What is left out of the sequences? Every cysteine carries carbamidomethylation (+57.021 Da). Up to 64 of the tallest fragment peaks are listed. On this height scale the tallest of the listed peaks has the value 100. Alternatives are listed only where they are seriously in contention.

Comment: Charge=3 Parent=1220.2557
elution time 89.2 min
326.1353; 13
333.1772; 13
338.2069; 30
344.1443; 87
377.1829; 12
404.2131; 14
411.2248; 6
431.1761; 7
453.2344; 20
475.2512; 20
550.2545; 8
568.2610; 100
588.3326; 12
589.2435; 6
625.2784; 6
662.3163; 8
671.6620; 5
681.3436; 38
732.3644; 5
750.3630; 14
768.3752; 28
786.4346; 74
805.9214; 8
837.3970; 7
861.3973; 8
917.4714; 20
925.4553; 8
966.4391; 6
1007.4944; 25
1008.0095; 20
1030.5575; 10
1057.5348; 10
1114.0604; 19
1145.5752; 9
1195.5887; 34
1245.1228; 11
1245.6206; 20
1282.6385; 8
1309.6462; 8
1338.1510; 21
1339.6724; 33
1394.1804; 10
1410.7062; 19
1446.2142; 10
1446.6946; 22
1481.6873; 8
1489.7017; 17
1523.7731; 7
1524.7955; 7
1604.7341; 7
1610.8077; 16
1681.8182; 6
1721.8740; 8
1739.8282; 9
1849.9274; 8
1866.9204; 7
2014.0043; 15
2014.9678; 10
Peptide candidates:
  [Gln->pyro-Glu]-QILDDLSSEGEVYNVFQQSLAGHDLMPTLAAGEK [0.99]
Modifications: cyclisation to pyroglutamate on the N-terminus; Chemical formula: C160H248N40O56S; Calculated monoisotopic mass: 3657.7509 Da; Precursor mass error: -1.5 ppm; Bonds covered: 25 of 33; Protein match: Nephrocystin 3-like N-terminal domain-containing protein (ASPBRDRAFT_162737, A0A1L9U5M6); Protein positions: 1579-1612; Taxon: Aspergillus brasiliensis; Measured neutral mass: 3657.745 Da
Identified fragments:
333.1772  y3+
404.2131  y4+
475.2512  y5+
588.3326  y6+
786.4346  y8+
917.4714  y9+
1030.5575  y10+
1145.5752  y11+
1282.6385  y12+
1339.6724  y13+
1410.7062  y14+
1523.7731  y15+
1610.8077  y16+
805.9214  y16++
1866.9204  y18+
2014.0043  y19+
1007.4944  y19++
1114.0604  y21++
1195.5887  y22++
1245.1228  y23++
1309.6462  y24++
1338.1510  y25++
1446.2142  y27++
1489.7017  y28++
338.2069  b3+
453.2344  b4+
568.2610  b5+
681.3436  b6+
768.3752  b7+
1721.8740  y17-NH3+
1849.9274  y18-NH3+
925.4553  y18-NH3++
1394.1804  y26-NH3++
550.2545  b5-H2O+
750.3630  b7-H2O+
837.3970  b8-H2O+
966.4391  b9-H2O+
344.1443  int. LDD
377.1829  int. VYN
431.1761  int. DDLS
1245.6206  y23++ M+1

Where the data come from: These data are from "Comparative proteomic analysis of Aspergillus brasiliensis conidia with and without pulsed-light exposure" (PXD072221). Sample organism: Aspergillus brasiliensis CBS 101740. Conditions of this sample: strain: CBS 101740; material: conidia; treatment: untreated control; dose: 0 J/cm2. The protease here was trypsin. The data come from Q Exactive HF.